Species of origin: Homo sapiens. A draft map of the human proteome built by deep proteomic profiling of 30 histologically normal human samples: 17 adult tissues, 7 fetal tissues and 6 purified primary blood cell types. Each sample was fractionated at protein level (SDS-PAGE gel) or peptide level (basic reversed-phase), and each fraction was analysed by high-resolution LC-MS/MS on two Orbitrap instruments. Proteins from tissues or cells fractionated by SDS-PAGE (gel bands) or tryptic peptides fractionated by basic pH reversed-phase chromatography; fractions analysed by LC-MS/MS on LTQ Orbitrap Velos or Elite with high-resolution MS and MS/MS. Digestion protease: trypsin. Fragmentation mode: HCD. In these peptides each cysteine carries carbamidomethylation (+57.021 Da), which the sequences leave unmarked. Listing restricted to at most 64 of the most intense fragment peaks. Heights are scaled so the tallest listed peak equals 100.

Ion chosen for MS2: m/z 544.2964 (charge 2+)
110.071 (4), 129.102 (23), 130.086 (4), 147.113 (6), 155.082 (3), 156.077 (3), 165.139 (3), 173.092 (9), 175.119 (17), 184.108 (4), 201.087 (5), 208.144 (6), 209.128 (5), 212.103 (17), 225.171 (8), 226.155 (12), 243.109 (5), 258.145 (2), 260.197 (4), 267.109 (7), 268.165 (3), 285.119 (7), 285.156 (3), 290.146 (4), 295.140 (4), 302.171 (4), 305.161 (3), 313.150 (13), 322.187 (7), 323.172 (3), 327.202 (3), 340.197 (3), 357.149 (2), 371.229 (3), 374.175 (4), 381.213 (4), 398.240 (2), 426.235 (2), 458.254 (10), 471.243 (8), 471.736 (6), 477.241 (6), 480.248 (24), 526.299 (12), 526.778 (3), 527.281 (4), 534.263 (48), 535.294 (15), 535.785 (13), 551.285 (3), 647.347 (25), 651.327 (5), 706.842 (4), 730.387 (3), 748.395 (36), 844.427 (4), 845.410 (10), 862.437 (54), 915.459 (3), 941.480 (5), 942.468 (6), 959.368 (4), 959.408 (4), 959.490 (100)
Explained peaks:
- y1 +R, 175.119
- y4 +SNT, 477.241
- y5 +G, 534.263
- y6 +L, 647.347
- y7 +T, 748.395
- y8 +N, 862.437
- y9 +P, 959.490
- y9(2+), 480.248
- b2 +KP, 226.155
- b3 +N, 340.197
- y7-H2O, 730.387
- y8-H2O, 844.427
- y8-NH3, 845.410
- y9-H2O, 941.480
- y9-NH3, 942.468
- y9-H2O(2+), 471.243
- y9-NH3(2+), 471.736
- b2-H2O, 208.144
- b2-NH3, 209.128
- b3-H2O, 322.187
- b3-NH3, 323.172
- prec-H2O(2+), 535.294
- prec-NH3(2+), 535.785
- int(PN-CO), 184.108
- int(PN), 212.103
- int(LGS), 258.145
- int(PNT-H2O), 295.140
- int(PNT), 313.150
- int(PNTL), 426.235
Peptide call: KPNTLGSNTR (firm)
Modified residues: none; Elemental formula: C44H78N16O16; Precursor mass error: +0.1 ppm; Measured neutral mass: 1086.578 Da; Stretches of unproven order: S7-T9